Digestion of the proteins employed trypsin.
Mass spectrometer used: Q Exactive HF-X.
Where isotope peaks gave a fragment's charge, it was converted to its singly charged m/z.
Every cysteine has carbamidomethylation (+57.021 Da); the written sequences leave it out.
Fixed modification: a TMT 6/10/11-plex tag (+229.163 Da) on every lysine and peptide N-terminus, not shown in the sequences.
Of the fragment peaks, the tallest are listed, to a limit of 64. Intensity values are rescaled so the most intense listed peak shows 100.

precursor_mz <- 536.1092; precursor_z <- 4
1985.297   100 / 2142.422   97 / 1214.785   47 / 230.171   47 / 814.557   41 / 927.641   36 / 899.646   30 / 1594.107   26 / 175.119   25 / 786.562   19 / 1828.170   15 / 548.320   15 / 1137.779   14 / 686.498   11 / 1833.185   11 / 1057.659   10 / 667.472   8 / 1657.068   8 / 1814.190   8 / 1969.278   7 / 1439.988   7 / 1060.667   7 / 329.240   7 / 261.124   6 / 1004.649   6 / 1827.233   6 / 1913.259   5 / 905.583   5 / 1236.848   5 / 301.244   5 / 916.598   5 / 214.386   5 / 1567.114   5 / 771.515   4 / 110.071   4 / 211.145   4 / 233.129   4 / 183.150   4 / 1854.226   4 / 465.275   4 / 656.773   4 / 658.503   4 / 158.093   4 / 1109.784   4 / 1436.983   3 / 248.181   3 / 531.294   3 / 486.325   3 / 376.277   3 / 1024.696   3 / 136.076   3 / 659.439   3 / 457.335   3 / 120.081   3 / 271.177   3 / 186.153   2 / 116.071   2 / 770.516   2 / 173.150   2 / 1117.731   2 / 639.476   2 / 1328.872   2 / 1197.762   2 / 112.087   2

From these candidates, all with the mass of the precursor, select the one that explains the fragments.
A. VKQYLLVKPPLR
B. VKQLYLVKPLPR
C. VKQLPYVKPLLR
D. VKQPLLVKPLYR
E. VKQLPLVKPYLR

VKQLPLVKPYLR, choice E. Ion types: b and y; matched: 5 for A, 6 for B, 9 for C, 12 for D and 15 for E.

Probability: 99%
Matched peaks: y1 +R 175.12 | y4 +PYL 548.32 | y5 +K 905.58 | y6 +V 1004.65 | y7 +L 1117.73 | y8 +P 1214.79 | b1 +V 329.24 | b2 +K 686.50 | b3 +Q 814.56 | b4 +L 927.64 | b5 +P 1024.70 | b6 +L 1137.78 | b7 +V 1236.85 | b8 +K 1594.11 | b10 +PY 1854.23 | y1-NH3 158.09 | y2-NH3 271.18 | y4-NH3 531.29 | y8-NH3 1197.76 | a1 301.24 | a2 658.50 | a3 786.56 | a4 899.65 | a6 1109.78 | PLVK internal 667.47 | immonium R-NH3 112.09 | immonium Y 136.08 | tag ion 230.17